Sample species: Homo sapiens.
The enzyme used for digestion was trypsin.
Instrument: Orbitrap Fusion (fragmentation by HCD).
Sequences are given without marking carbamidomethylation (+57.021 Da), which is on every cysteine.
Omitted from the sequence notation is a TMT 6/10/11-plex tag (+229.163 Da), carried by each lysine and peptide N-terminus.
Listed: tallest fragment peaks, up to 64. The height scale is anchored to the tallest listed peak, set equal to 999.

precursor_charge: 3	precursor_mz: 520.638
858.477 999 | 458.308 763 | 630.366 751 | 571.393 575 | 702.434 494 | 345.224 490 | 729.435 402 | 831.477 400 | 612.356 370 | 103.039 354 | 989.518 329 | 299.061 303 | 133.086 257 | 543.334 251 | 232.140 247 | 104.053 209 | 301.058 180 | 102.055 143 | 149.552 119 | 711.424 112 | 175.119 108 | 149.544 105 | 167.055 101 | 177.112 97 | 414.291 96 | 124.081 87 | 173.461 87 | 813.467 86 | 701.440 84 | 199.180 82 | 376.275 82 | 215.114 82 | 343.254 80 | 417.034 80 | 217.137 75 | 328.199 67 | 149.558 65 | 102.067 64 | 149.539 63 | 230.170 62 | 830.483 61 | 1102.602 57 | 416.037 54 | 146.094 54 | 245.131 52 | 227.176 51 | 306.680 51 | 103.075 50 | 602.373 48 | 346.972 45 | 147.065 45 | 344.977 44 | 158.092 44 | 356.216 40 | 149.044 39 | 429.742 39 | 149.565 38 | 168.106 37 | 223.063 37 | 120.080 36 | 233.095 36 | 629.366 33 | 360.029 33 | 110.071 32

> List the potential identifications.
{"IAESVEMLILGR": "99%"}

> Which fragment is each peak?
858.477 (b6); 458.308 (y4); 630.366 (b4); 571.393 (y5); 702.434 (y6); 345.224 (y3); 729.435 (b5); 831.477 (y7); 612.356 (b4-H2O); 989.518 (b7); 543.334 (b3); 232.140 (y2); 104.053 (imm. M); 102.055 (imm. E); 711.424 (b5-H2O); 175.119 (y1); 414.291 (b2); 813.467 (y7-H2O); 701.440 (a5); 199.180 (internal LI-CO); 215.114 (y2-NH3); 343.254 (b1); 217.137 (internal ML-CO); 328.199 (y3-NH3); 230.170 (cleaved tag); 830.483 (a6); 1102.602 (b8); 245.131 (internal ML); 227.176 (internal LI); 602.373 (a4); 158.092 (y1-NH3)

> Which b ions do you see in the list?
b1, b2, b3, b4, b5, b6, b7 and b8.

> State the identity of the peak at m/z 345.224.
m/z 345.224 represents y3, namely the last 3 residues (LGR), charge 1+.